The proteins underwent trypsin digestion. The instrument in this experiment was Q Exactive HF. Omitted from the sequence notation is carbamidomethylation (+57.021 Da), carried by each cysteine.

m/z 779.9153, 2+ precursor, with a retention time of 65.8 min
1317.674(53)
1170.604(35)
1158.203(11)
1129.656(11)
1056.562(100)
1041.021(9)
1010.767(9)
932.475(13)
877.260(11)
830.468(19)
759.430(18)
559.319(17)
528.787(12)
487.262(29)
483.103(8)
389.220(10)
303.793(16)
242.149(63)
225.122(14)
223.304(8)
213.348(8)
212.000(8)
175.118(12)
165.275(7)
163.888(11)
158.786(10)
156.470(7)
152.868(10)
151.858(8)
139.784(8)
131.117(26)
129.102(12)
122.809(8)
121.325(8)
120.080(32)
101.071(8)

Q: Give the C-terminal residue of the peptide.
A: Arginine [R].

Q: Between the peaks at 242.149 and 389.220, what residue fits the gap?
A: The observed gap, 147.071, agrees with the residue mass of phenylalanine (F), 147.068.

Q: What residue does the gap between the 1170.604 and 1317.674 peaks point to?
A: gap=147.070; residue=phenylalanine (F); residue mass=147.068

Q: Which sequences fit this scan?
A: LQFNPEATVAEALR
Probability: 99%

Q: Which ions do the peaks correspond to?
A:
| m/z | ion |
|---|---|
| 1056.562 | y10 |
| 242.149 | b2 |
| 1317.674 | y12 |
| 1170.604 | y11 |
| 120.080 | immonium F |
| 830.468 | y8 |
| 759.430 | y7 |
| 559.319 | y5 |
| 225.122 | b2-NH3 |
| 528.787 | y10(2+) |
| 175.118 | y1 |
| 389.220 | b3 |
| 101.071 | immonium Q |

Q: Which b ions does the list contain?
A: b2 and b3.

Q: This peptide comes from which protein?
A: Talin-2-like (LOC116304195, A0A6P8IU60, Actinia tenebrosa), residues 18 to 31.

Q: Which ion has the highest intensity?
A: mz=1056.562; ion=y10; description=the last 10 residues (PEATVAEALR), charge 1+

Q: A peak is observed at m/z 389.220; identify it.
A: That peak, m/z 389.220, is b3: the first 3 residues (LQF), charge 1+.